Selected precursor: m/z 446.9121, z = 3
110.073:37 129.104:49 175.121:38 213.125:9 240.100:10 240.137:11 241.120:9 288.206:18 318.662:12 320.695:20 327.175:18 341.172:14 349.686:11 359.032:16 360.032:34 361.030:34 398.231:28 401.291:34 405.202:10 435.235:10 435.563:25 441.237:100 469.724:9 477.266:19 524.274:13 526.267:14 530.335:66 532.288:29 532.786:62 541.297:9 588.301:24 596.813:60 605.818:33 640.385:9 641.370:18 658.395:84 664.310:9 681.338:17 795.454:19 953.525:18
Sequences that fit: {"KEQGTHQELLR": "99%"}
Mods: none | Precursor mass error: +6.9 ppm
Ions assigned:
441.237	parent-NH3+++
658.395	y5
530.335	y4
532.786	y9-NH3++
596.813	y10-H2O++
175.121	y1
110.073	immonium H
401.291	y3
605.818	y10++
532.288	y9-H2O++
398.231	y6++
320.695	y5-H2O++
795.454	y6
477.266	y8++
641.370	y5-NH3
953.525	y8
288.206	y2
681.338	b6
526.267	b9++
341.172	b6++
240.137	b2-H2O
405.202	b7++
469.724	b8++
664.310	b6-NH3
241.120	b2-NH3
541.297	y9++
640.385	y5-H2O

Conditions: The sample was prepared from Homo sapiens. Fragment ions were generated by HCD.